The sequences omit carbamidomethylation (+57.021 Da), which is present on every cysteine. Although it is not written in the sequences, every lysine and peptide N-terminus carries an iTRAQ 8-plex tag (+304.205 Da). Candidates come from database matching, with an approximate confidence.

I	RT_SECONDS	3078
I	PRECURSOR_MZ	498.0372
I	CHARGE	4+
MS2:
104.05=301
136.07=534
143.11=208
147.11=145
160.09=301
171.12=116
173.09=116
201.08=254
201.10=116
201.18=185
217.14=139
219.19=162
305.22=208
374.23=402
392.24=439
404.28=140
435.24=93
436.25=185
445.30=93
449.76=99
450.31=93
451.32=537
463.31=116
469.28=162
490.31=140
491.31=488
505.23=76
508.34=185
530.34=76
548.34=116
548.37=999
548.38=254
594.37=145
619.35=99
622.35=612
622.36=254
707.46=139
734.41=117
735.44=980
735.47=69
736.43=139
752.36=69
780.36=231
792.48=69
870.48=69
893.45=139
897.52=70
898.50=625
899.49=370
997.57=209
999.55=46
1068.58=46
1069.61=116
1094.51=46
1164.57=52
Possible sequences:
1. SVMLYVAEMIPK (99%)
Modifications: only the fixed ones | Theoretical neutral mass: 1988.1300 Da | Mass error: -5.2 ppm | Bond coverage: 10 of 11 | Precursor neutral mass: 1988.120 Da
Peak assignments: 104.05 Imm-M | 136.07 Imm-Y | 392.24 b1+ | 451.32 y1+ | 463.31 a2+ | 491.31 b2+ | 548.37 y2+ | 594.37 a3+ | 619.35 y8-NH3++ | 622.35 b3+ | 735.44 b4+ | 792.48 y4+ | 898.50 b5+ | 997.57 b6+ | 1068.58 b7+

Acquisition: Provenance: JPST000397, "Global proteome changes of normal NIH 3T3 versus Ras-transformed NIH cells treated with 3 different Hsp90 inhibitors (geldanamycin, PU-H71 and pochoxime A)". Derived from Mus musculus. An isogenic pair of normal and Ras-transformed NIH-3T3 mouse fibroblasts was used to test how three chemically different Hsp90 inhibitors (geldanamycin, PU-H71, pochoxime A) change the proteome, and whether transformed cells are more sensitive. Cells were treated at IC25 doses or with DMSO for 24 h, and the eight conditions were multiplexed with iTRAQ 8-plex in three biological experiments, each fractionated before LC-MS/MS. Sample conditions: material: cultured fibroblast cells; time: 24 h treatment; medium: DMEM with 10% fetal bovine serum; mixed in run: normal NIH-3T3 and Ras-transformed NIH-3T3 cells treated with vehicle (DMSO), geldanamycin, PU-H71 or pochoxime A. Digest: trypsin. Measured on TripleTOF 5600.